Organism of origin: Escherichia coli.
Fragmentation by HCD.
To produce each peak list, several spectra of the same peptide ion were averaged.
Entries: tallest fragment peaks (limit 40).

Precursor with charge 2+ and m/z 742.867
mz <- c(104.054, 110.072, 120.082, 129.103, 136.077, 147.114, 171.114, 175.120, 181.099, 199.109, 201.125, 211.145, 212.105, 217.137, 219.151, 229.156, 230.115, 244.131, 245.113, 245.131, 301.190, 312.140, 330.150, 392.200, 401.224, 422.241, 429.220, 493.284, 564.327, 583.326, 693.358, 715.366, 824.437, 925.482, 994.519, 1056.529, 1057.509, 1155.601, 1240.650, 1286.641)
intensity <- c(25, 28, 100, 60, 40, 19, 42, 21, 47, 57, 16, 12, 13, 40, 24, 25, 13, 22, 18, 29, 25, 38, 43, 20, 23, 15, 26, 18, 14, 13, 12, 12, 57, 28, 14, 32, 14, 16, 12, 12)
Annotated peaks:
147.11,y1
422.24,y3
493.28,y4
564.33,y5
824.44,y7
925.48,y8
1056.53,y9
1155.60,y10
1286.64,y11
199.11,b2
330.15,b3
429.22,b4
129.10,y1-H2O
181.10,b2-H2O
312.14,b3-H2O
171.11,a2
401.22,a4
104.05,immonium M
120.08,immonium F
136.08,immonium Y
Sequences that fit:
#1 PTMVMTPYAAFQK, 0.99
PTMs: none; Molecular formula: C68H105N15O18S2; Monoisotopic mass: 1483.7203 Da; Bonds covered: 9 of 12; Taxon: Escherichia coli